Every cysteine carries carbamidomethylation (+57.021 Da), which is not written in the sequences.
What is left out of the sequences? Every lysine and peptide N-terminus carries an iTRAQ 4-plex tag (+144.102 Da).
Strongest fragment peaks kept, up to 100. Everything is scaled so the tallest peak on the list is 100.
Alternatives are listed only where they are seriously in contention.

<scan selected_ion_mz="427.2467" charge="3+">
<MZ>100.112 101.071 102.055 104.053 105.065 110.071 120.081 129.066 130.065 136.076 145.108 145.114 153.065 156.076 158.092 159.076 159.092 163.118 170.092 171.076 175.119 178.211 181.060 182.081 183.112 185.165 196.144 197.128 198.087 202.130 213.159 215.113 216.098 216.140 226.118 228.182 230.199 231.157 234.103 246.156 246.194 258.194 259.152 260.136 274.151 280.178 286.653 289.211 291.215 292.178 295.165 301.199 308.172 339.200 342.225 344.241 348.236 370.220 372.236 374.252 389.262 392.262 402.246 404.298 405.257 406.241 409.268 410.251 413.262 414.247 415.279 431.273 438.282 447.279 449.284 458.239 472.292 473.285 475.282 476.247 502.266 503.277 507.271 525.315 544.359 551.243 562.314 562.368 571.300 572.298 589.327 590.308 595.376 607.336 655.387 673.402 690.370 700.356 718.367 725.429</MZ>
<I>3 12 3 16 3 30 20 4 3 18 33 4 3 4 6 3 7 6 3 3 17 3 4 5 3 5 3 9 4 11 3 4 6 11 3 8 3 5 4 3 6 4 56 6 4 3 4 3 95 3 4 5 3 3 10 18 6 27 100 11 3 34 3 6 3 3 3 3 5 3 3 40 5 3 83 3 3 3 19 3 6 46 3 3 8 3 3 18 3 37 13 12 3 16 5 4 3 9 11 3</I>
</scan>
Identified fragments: 291.22 (y1 +K), 392.26 (y2 +T), 449.28 (y3 +G), 562.37 (y4 +L), 259.15 (b1 +N), 372.24 (b2 +L), 503.28 (b3 +M), 590.31 (b4 +S), 718.37 (b5 +Q), 374.25 (y2-H2O), 431.27 (y3-H2O), 216.14 (y3-H2O 2+), 544.36 (y4-H2O), 673.40 (y5-NH3), 572.30 (b4-H2O), 700.36 (b5-H2O), 231.16 (a1), 344.24 (a2), 475.28 (a3), 562.31 (a4), 690.37 (a5), 159.08 (int. GT), 198.09 (int. SQ-H2O), 216.10 (int. SQ), 101.07 (imm(Q)), 104.05 (imm(M)), 145.11 (cleaved tag)
Proposed peptides:
#1 NLMSQLGTK | high
Molecular formula: C49[13C]6H98N14[15N]2O16S; Precursor mass error: -2.1 ppm; Observed mass: 1278.718 Da; Order not shown by the fragments: none

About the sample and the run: Organism of origin: Mus musculus. The sample: material: sperm; itraq mix: Cmtm4 knockout and wild type. The proteins had been digested by trypsin. Data were collected on Q Exactive.